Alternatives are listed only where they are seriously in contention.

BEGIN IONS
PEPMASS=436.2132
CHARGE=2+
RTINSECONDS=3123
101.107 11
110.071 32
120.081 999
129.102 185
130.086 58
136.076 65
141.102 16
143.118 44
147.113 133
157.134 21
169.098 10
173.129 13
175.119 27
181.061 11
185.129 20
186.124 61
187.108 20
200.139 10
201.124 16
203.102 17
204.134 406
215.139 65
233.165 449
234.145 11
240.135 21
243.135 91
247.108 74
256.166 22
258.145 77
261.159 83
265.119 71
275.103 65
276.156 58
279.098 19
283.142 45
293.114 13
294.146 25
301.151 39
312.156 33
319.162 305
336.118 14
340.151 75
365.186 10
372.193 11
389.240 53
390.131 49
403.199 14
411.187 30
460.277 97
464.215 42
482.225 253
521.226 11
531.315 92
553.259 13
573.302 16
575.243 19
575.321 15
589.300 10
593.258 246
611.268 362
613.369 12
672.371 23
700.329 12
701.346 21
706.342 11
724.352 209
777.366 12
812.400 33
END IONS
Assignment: FLEYDGK
Confidence: 99%
PTMs: none | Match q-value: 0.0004 | Stretches of unproven order: none
Marked peaks: 101.107 immonium K, 120.081 immonium F, 129.102 y1-H2O, 130.086 y1-NH3, 136.076 immonium Y, 147.113 y1, 186.124 y2-H2O, 187.108 y2-NH3, 204.134 y2, 215.139 int(LE-CO), 233.165 a2, 243.135 int(LE), 261.159 b2, 265.119 int(EY-CO), 275.103 int(EY-H2O), 279.098 int(YD), 293.114 int(EY), 301.151 y3-H2O, 319.162 y3, 336.118 int(YDG), 372.193 b3-H2O, 464.215 y4-H2O, 482.225 y4, 521.226 int(LEYD), 593.258 y5-H2O, 611.268 y5, 706.342 y6-H2O, 724.352 y6

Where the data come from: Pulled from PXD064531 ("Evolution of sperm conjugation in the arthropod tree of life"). The study traces how sperm conjugation evolved across arthropods and uses comparative proteomics of spermatostyles (sperm conjugate structures) from true bugs to test for molecular convergence with beetles. Spermatostyles pooled from several males were prepared in two replicate samples per species, each split into four gel slices. Experimental condition: organism: Cuerna striata; material: spermatostyles (pooled from several males); extract: SDS-PAGE gel slice, in-gel tryptic digest; fraction: gel slice 3. The proteins underwent trypsin digestion. Acquisition was done on Orbitrap Fusion Lumos.